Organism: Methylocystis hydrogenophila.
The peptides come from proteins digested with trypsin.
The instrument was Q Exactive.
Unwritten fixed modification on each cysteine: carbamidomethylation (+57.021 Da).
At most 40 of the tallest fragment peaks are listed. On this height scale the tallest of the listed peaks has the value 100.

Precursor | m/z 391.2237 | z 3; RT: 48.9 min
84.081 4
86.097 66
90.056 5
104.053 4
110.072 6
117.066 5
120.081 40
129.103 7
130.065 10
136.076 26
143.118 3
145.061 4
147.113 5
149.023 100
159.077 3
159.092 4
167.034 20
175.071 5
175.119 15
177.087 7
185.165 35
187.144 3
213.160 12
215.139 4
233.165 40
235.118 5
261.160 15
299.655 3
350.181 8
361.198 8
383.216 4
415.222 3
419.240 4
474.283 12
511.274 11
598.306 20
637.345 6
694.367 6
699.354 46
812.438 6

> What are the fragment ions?
86.10 immonium L/I
110.07 immonium H
117.07 int(SG-CO)
120.08 immonium F
145.06 int(SG)
175.12 y1
185.17 a2
187.14 int(IT-CO)
213.16 b2
215.14 int(IT)
233.17 int(LF-CO)
261.16 int(LF)
299.66 y6(2+)
350.18 y7(2+)
383.22 y3
511.27 y5
598.31 y6
699.35 y7
812.44 y8

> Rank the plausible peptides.
VLFITSGAAHR
Certainty: very high